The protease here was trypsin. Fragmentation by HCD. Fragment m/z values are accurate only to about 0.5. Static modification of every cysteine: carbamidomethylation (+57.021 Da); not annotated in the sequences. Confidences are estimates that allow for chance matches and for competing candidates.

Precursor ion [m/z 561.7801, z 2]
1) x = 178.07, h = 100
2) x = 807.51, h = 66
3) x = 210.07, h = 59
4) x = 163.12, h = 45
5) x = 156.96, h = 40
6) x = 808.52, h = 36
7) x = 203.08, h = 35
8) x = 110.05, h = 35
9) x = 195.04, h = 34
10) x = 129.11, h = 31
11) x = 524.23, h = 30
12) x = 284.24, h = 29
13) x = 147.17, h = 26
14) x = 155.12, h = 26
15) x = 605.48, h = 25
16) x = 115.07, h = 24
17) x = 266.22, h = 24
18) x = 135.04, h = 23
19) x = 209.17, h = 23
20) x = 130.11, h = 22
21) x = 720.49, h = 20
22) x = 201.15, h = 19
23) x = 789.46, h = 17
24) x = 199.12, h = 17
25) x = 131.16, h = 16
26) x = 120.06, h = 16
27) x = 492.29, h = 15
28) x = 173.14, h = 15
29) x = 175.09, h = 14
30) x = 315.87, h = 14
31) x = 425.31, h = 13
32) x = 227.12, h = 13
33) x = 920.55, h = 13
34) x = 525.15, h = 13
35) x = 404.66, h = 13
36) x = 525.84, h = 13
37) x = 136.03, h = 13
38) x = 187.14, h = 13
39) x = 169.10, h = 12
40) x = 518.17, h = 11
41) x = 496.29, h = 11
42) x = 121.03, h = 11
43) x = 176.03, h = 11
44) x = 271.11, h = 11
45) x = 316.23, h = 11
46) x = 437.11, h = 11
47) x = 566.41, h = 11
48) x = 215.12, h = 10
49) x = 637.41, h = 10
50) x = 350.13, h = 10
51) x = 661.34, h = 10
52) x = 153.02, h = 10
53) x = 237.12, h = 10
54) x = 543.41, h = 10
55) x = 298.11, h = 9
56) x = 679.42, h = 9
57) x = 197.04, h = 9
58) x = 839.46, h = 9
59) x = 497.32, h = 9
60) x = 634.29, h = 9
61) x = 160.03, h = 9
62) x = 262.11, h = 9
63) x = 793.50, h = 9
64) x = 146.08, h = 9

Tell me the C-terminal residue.
K, that is, lysine.

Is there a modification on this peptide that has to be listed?
No, none to report.

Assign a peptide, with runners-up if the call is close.
SDLSDLHAHK
Posterior probability: 99%

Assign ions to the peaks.
  110.05 Imm-H
  129.11 y1-H2O
  147.17 y1
  175.09 a2
  203.08 b2
  266.22 y2-H2O
  284.24 y2
  316.23 b3
  492.29 y4
  605.48 y5
  720.49 y6
  789.46 y7-H2O
  807.51 y7
  808.52 y7 isotope
  839.46 b8
  920.55 y8

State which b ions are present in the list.
b2, b3 and b8.